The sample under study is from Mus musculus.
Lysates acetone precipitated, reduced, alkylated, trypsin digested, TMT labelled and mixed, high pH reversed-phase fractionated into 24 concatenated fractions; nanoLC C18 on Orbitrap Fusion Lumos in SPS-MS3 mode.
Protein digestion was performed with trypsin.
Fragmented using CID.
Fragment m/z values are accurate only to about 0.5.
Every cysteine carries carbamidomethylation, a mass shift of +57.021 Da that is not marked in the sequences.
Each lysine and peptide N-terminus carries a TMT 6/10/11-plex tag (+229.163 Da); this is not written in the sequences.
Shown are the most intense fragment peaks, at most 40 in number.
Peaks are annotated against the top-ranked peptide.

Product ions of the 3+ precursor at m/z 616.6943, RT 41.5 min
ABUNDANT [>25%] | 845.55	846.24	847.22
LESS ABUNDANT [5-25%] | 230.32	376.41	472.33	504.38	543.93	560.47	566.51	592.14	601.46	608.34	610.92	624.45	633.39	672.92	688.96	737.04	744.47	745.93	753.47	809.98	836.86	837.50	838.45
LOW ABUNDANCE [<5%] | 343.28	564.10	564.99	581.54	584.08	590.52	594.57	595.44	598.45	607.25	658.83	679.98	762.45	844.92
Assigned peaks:
  376.41 y1 +K
  504.38 y2 +Q
  633.39 y3 +E
  762.45 y4 +E
  560.47 y5(2+) +K
  624.45 y6(2+) +Q
  688.96 y7(2+) +E
  753.47 y8(2+) +E
  343.28 b1 +I
  472.33 b2 +E
  601.46 b3 +E
  543.93 b5(2+) +QK
  608.34 b6(2+) +E
  672.92 b7(2+) +E
  737.04 b8(2+) +Q
  679.98 y7-H2O(2+)
  610.92 prec-H2O(3+)
Proposed peptides:
* IEEQKEEQK [99%]
Monoisotopic mass: 1847.0609 Da; Bond coverage: 8 of 8; Order taken from the database: none